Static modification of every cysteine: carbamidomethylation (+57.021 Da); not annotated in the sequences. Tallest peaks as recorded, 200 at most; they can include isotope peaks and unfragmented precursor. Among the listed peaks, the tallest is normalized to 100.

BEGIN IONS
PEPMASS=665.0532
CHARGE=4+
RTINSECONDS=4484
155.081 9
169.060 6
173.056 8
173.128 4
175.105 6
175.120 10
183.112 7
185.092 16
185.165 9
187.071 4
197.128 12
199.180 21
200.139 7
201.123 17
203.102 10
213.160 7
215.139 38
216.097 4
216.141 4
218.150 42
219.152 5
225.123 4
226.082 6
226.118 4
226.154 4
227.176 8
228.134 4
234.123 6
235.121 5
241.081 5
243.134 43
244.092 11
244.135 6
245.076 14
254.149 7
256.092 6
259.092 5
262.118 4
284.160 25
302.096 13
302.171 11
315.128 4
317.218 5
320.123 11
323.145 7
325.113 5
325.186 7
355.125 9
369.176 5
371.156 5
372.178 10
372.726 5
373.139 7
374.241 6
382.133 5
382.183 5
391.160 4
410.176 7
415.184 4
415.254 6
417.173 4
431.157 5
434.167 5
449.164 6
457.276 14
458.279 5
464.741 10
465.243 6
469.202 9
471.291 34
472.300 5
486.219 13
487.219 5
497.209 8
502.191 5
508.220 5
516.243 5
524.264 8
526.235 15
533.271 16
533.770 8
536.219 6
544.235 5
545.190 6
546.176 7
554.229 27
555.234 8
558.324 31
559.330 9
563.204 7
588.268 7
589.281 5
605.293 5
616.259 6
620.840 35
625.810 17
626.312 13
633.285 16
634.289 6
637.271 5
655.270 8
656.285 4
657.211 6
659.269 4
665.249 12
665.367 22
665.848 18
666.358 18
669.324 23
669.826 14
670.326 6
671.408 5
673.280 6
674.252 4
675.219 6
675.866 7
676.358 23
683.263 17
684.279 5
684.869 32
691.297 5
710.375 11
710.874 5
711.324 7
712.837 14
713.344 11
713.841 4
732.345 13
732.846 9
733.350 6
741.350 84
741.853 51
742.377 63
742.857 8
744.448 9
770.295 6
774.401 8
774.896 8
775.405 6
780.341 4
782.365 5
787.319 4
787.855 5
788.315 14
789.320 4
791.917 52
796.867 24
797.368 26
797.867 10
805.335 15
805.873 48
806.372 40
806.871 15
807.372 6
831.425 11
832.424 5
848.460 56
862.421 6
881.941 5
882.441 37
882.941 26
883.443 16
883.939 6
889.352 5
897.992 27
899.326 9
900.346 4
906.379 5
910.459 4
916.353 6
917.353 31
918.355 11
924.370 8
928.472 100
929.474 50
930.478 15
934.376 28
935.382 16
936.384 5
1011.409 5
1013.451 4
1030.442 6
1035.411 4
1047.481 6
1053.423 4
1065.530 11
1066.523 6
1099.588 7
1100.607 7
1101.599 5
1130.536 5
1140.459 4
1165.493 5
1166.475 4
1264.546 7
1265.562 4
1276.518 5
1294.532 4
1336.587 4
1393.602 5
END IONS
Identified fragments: 155.08 int. PG; 169.06 int. EG-18; 173.06 int. GD; 185.09 int. SP; 187.07 int. EG; 200.14 y2-18; 201.12 y2-17; 215.14 a2; 216.10 int. EN-28; 216.14 a2 iso1; 218.15 y2; 219.15 y2 iso1; 225.12 b2-18; 226.08 int. EN-18; 228.13 int. GVA; 234.12 int. NF-28; 235.12 int. HP; 241.08 int. EE-18; 243.13 b2; 244.09 int. EN; 244.14 b2 iso1; 245.08 int. DE; 254.15 int. PGV; 259.09 int. EE; 262.12 int. NF; 302.10 int. GDE; 317.22 y3; 320.12 int. FGD; 323.15 int. GQH; 325.19 int. PGVA; 371.16 int. PGTD; 372.18 b3; 374.24 y4; 391.16 int. ENF; 410.18 int. SGQH; 415.18 int. GDEI; 434.17 int. NFGD; 449.16 int. FGDE; 464.74 y10^2; 465.24 y10^2 iso1; 471.29 y5; 486.22 b4; 487.22 b4 iso1; 524.26 y11-18^2; 533.27 y11^2; 533.77 y11^2 iso1; 558.32 y6; 559.33 y6 iso1; 605.29 a5; 616.26 b5-17; 625.81 y13^2; 626.31 y13^2 iso1; 633.29 b5; 634.29 b5 iso1; 669.32 y14^2; 669.83 y14^2 iso1; 670.33 y14^2 iso2; 673.28 b6-17; 712.84 y15^2; 713.34 y15^2 iso1; 713.84 y15^2 iso2; 732.35 y16-18^2; 732.85 y16-18^2 iso1; 733.35 y16-18^2 iso2; 741.35 y16^2; 741.85 y16^2 iso1; 774.40 y8; 775.41 y8 iso1; 787.32 b7-18; 788.32 b7-17; 789.32 b7-17 iso1; 796.87 y17-18^2; 797.37 y17-17^2; 797.87 y17-17^2 iso1; 805.34 b7; 805.87 y17^2; 806.37 y17^2 iso1; 806.87 y17^2 iso2; 807.37 y17^2 iso3; 831.43 y9; 832.42 y9 iso1; 862.42 y18^2; 906.38 a8; 910.46 y10-18; 917.35 b8-17; 918.36 b8-17 iso1; 928.47 y10; 929.47 y10 iso1; 930.48 y10 iso2; 934.38 b8; 935.38 b8 iso1; 936.38 b8 iso2; 1030.44 b9-17; 1065.53 y11
Possible peptides:
1) LEENFGDEIEGSSGQHPGTDSPGVAK [high]
Modifications: none; Precursor error: -2.0 ppm; Explained intensity: 56%; Bonds covered: 20 of 25; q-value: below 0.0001; Organism: Ruegeria pomeroyi; Order not shown by the fragments: L1-E2, G6-D7, G14-Q15, T19-D20, A25-K26

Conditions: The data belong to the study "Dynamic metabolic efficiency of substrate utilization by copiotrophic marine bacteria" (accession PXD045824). The study's record names Alteromonas macleodii and Ruegeria pomeroyi DSS-3. Sample details: strain: DSS-3; material: cells; medium: acetate. Protease: trypsin. Source instrument: Orbitrap Fusion.